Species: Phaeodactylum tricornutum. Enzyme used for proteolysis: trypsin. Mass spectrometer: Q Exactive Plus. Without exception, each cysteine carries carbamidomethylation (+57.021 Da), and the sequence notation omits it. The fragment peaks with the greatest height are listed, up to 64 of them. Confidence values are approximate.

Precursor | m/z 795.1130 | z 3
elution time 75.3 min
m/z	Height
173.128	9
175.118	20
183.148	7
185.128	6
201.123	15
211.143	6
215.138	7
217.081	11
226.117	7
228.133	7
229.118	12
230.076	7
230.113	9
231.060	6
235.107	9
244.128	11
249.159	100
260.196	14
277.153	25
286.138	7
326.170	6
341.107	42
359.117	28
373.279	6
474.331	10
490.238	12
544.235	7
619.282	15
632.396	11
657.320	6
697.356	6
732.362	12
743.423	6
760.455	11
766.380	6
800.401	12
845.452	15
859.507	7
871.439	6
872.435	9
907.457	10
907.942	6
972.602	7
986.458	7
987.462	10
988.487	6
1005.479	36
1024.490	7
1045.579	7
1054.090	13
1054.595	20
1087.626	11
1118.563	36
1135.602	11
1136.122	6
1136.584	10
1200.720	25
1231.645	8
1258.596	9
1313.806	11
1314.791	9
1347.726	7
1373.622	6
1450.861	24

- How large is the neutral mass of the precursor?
  2382.317 Da, found by subtracting 1.00728 from the m/z and multiplying the difference by 3.

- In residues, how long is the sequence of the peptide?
  A total of 21 residues.

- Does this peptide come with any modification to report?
  The answer is no.

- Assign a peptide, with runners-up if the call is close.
  IYSEVNNIHILDLVQSATLLK
Match confidence: 99%

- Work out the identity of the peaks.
  249.159,a2+
260.196,y2+
277.153,b2+
373.279,y3+
474.331,y4+
632.396,y6+
697.356,b12-H2O++
743.423,y7-NH3+
760.455,y7+
972.602,y9+
1045.579,y19-NH3++
1054.090,y19++
1054.595,y19++ iso1
1087.626,y10+
1135.602,y20++
1200.720,y11+
1313.806,y12+
1450.861,y13+